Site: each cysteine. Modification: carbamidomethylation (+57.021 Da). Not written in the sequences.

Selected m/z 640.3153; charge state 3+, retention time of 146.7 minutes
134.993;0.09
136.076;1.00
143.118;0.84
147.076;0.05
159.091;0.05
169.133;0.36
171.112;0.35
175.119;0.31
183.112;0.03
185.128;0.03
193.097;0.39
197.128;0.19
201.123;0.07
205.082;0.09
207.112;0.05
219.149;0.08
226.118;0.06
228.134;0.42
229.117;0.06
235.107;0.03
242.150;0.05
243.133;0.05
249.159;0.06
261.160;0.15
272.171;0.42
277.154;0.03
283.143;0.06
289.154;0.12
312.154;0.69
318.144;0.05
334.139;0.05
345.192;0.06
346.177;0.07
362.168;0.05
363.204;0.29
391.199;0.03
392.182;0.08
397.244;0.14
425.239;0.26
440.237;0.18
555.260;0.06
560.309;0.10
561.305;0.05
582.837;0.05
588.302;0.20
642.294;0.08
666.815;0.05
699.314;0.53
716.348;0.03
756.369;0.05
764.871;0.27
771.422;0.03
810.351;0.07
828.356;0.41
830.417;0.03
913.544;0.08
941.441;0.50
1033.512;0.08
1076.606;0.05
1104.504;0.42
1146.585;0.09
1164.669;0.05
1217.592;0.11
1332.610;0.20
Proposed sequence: GLGYPVDLYLEGSDQHR
Chance of being right: 99%
Alternative assignments: n/a
Modified residues: none
Calculated mass: 1917.9221 Da
Error: +1.0 ppm
Cleavages seen: 14 of 16
Measured neutral mass: 1917.924 Da
Order not fixed by the main ion series: G1-L2, Q15-H16
Fragment matches:
* 175.119 = y1
* 440.237 = y3
* 555.260 = y4
* 642.294 = y5
* 699.314 = y6
* 828.356 = y7
* 941.441 = y8
* 1104.504 = y9
* 1217.592 = y10
* 1332.610 = y11
* 666.815 = y11²⁺
* 716.348 = y12²⁺
* 764.871 = y13²⁺
* 171.112 = b2
* 228.134 = b3
* 391.199 = b4
* 810.351 = y7-H2O
* 143.118 = a2
* 363.204 = a4
* 169.133 = int. PV-CO
* 197.128 = int. PV
* 201.123 = int. DL-CO
* 229.117 = int. DL
* 243.133 = int. LE
* 249.159 = int. LY-CO
* 277.154 = int. LY
* 312.154 = int. PVD
* 318.144 = int. GYP
* 392.182 = int. DLY
* 425.239 = int. PVDL
* 588.302 = int. PVDLY
* 136.076 = imm Y

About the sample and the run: Taxon: Phormidium sp. OSCR. Sample details: material: cell pellet; treatment: 13C-bicarbonate (2% 13C); setting: stirred photobioreactor, 16:8 h light:dark. Proteins were digested with trypsin. Acquired on Q Exactive with HCD.